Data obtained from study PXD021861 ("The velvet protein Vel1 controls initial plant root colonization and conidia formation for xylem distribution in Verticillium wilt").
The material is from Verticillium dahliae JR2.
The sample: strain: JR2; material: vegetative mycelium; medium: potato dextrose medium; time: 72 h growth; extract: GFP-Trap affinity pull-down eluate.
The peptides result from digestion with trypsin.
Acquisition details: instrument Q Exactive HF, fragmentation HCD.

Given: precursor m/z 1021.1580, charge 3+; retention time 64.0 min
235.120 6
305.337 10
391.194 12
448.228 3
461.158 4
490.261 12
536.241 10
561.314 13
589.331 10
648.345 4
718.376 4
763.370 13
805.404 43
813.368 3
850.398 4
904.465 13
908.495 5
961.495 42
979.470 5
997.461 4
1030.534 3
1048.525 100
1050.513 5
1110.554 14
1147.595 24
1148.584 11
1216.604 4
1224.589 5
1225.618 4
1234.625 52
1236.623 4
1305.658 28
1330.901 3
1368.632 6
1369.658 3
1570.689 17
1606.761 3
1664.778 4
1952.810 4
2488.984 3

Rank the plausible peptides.
SDPHVNISFINSSGDWASVSGVSEVVTDR
P(correct): 99%

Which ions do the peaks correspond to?
int PH at 235.120, y3 at 391.194, int PHVN at 448.228, y4 at 490.261, b5 at 536.241, int PHVNI at 561.314, y5 at 589.331, int PHVNIS at 648.345, y6 at 718.376, b7 at 763.370, y7 at 805.404, b8 at 850.398, y8 at 904.465, y9 at 961.495, b9-18 at 979.470, b9 at 997.461, y10-18 at 1030.534, y10 at 1048.525, b10 at 1110.554, y11 at 1147.595, y12-18 at 1216.604, b11 at 1224.589, y12 at 1234.625, y13 at 1305.658, b15 at 1570.689, y15 at 1606.761